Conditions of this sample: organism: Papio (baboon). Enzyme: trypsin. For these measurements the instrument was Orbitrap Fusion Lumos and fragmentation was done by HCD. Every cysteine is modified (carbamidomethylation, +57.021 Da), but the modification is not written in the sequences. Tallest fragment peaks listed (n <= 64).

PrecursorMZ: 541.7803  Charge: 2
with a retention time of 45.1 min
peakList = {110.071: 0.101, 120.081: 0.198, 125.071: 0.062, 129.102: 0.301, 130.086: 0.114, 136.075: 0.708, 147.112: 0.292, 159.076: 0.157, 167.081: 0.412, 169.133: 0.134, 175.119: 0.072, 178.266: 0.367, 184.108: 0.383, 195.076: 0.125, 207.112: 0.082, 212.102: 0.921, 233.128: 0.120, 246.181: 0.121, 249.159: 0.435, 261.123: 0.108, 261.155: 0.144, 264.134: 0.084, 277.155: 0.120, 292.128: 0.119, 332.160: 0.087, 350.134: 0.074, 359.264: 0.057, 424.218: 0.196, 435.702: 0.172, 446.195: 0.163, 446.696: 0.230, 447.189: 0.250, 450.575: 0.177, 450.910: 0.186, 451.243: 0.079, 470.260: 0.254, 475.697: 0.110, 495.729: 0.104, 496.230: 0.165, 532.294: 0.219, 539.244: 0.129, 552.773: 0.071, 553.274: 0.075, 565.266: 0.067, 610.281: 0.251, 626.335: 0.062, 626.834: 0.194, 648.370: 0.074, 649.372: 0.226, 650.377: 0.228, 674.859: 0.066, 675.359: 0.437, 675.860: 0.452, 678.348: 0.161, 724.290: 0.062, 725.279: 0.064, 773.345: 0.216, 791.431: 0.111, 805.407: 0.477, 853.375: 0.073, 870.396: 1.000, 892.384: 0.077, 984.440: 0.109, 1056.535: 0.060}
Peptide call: GAYLLMESAK
Probability: 0.90
Formula: C48H79N11O15S
Monoisotopic mass: 1081.5478 Da
Mass error: -1.6 ppm
Matched intensity: 15%
Bond coverage: 4 of 9
Source protein: Monoglyceride lipase (MGLL, A0A2I3MCI5)
Location: 285-294
Peak annotations: 129.102 [y1-H2O], 130.086 [y1-NH3], 136.075 [imm(Y)], 147.112 [y1], 264.134 [a3], 292.128 [b3], 565.266 [y5], 678.348 [y6], 791.431 [y7]